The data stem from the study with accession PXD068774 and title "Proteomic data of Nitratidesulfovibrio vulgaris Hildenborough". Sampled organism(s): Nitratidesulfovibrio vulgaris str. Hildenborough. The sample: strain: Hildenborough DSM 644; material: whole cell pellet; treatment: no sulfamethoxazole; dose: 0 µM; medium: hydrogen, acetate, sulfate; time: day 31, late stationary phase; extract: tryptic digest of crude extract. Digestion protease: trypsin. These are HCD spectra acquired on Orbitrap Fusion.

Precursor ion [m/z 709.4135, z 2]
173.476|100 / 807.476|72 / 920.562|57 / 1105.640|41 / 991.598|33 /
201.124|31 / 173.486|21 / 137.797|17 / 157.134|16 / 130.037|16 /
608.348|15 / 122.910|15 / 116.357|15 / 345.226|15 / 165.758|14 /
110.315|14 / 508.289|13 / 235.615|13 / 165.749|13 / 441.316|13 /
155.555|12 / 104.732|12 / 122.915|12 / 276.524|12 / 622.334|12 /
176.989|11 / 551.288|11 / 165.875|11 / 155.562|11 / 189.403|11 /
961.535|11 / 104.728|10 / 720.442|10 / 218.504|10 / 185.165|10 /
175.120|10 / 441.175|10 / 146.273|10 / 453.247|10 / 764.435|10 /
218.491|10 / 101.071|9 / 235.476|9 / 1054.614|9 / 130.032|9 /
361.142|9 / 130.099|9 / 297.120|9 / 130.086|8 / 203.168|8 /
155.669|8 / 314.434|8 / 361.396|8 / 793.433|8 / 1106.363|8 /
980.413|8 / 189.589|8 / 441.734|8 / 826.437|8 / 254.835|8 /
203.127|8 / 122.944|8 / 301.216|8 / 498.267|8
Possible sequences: {"AIQNALSLVYGLR": 0.99}
Modifications: none
Formula: C64H108N18O18
Theoretical neutral mass: 1416.8089 Da
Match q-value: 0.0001
Protein: ATPase domain protein (DVU_1109, Q72D22)
Position in protein: 198-210
Protein's organism: Nitratidesulfovibrio vulgaris
Observed mass: 1416.812 Da
Fragment ions: 101.071 = Imm-Q, 157.134 = a2, 175.120 = y1, 345.226 = y3, 498.267 = b5, 508.289 = y4, 608.348 = y11-H2O^2, 720.442 = y6, 807.476 = y7, 920.562 = y8, 991.598 = y9, 1105.640 = y10